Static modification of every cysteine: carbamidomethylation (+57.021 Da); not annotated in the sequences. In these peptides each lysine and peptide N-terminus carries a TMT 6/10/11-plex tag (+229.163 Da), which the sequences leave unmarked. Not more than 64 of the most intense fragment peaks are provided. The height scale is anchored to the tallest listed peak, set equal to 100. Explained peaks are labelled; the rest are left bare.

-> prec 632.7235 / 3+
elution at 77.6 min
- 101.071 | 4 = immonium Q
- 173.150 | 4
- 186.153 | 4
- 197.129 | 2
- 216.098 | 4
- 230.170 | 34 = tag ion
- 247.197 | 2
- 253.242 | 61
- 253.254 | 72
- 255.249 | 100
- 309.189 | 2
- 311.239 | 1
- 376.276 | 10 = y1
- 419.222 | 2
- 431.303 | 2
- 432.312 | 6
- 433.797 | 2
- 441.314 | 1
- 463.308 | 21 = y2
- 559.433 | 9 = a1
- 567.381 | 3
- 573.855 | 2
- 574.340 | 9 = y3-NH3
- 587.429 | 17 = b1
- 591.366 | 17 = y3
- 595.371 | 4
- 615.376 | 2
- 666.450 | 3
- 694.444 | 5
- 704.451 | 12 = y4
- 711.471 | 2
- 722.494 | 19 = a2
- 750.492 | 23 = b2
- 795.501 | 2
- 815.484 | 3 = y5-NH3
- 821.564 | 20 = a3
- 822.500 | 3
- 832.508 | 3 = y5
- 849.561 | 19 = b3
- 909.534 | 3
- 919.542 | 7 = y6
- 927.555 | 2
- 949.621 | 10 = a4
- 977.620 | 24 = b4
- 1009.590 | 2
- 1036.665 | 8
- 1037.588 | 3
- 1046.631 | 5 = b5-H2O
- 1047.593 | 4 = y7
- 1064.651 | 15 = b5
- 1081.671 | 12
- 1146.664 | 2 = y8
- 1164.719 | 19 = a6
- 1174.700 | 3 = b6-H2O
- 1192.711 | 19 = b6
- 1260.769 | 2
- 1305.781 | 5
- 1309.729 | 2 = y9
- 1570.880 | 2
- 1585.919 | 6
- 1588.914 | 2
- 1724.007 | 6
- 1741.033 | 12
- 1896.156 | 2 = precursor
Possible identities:
1. KYVQSQLQSK, probability 0.99
Mods: only the fixed ones | Formula: C77[13C]12H149N18[15N]3O23 | Monoisotopic mass: 1895.1449 Da | Precursor error: +2.0 ppm | Intensity explained: 48% | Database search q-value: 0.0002 | Source protein: Vitellogenin (MGAL_10B083961, A0A8B6F3S5) | Residues: 528-537 | Neutral mass: 1895.149 Da | Order not fixed by the main ion series: none

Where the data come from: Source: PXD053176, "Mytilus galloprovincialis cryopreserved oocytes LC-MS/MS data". In terms of species, the sample is from Mytilus galloprovincialis. Sample details: material: oocytes; multiplexed conditions: seawater control, DMSO 1.5 M, ethylene glycol 1.5 M, each cryoprotectant with flash freezing or monitored slow freezing; fraction: 7. The protease here was trypsin. Spectra from LTQ Orbitrap Elite.